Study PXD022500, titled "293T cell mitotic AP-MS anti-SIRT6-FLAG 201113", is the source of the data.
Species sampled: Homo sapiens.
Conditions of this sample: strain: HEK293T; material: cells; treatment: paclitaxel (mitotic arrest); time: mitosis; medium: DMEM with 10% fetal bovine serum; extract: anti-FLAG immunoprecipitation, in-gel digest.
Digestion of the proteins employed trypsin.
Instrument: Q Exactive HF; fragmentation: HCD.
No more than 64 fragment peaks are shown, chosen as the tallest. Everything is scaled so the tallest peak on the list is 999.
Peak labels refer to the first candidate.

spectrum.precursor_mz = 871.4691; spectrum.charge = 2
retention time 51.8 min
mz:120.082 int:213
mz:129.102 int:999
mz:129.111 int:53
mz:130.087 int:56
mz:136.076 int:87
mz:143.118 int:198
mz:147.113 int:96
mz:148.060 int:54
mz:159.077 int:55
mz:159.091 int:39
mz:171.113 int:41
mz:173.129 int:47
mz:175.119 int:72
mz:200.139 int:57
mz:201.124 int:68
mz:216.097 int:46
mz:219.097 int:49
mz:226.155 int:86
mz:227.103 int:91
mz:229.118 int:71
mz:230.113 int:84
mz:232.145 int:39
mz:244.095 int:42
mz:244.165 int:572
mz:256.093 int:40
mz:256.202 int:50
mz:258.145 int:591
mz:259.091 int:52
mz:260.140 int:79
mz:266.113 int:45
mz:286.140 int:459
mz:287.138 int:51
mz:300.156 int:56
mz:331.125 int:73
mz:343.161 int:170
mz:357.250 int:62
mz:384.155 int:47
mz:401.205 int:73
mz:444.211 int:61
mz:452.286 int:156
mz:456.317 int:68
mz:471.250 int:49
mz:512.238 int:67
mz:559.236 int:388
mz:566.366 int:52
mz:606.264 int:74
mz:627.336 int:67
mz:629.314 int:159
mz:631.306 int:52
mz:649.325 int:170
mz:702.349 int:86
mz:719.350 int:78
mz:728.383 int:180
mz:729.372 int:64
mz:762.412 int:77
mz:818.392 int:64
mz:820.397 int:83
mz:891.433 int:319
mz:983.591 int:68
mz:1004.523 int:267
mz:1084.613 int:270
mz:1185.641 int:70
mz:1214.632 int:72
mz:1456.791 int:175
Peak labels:
y1+ +K: 147.113
y2+ +P: 244.165
y3+ +I: 357.250
y4+ +V: 456.317
y14+: 1456.791
b2+ +[Carbamidomethyl]-VE: 286.140
b3+ +G: 343.161
b4+ +T: 444.211
b5+ +D: 559.236
y1-NH3+: 130.087
y2-H2O+: 226.155
a1+: 129.102
a2+: 258.145
GI-CO internal: 143.118
GT internal: 159.077
GI internal: 171.113
VT-CO internal: 173.129
VT internal: 201.124
EV internal: 229.118
EE internal: 259.091
GIE internal: 300.156
TGIE internal: 401.205
Proposed peptide: [Carbamidomethyl]-VEGTDVTGIEEVVIPK
Reliability: 65%
Next best: VE[Carbamidomethyl]GTDVTGIEEVVIPK (5%)
The doubt is over which residue is modified.
Measured neutral mass: 1740.924 Da